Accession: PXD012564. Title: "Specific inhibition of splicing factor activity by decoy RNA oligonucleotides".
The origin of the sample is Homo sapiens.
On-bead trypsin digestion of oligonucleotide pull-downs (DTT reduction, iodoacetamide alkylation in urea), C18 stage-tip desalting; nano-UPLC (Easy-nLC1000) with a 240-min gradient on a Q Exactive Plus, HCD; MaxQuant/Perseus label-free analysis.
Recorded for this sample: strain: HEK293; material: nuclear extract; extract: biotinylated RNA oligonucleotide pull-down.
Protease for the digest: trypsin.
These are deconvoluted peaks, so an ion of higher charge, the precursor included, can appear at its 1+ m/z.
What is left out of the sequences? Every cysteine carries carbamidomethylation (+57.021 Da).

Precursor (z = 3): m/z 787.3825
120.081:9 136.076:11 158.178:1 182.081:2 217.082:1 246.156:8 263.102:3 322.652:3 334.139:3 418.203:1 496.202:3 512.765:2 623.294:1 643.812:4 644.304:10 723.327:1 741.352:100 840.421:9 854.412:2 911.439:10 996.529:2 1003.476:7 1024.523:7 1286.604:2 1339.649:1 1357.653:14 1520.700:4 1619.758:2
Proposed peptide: SIHLACTAGIFDAYVPPEGDAR
Assignment confidence: probable
Molecular formula: C104H158N28O33S
Calculated mass: 2359.1267 Da
Precursor mass error: -0.4 ppm
Matched intensity: 93%
Species: Homo sapiens
Neutral mass: 2359.126 Da
Assignments: 741.352 y_7 | 1357.653 b_13 | 136.076 imm(Y) | 644.304 y_6 | 911.439 b_9 | 120.081 imm(F) | 840.421 y_8 | 246.156 y_2 | 1024.523 b_10 | 1003.476 y_9 | 643.812 b_12++ | 334.139 FDA internal | 496.202 PPEGD internal | 263.102 FD internal | 322.652 y_6++ | 512.765 b_10++ | 854.412 b_8 | 996.529 a_10 | 1339.649 b_13-H2O | 418.203 y_4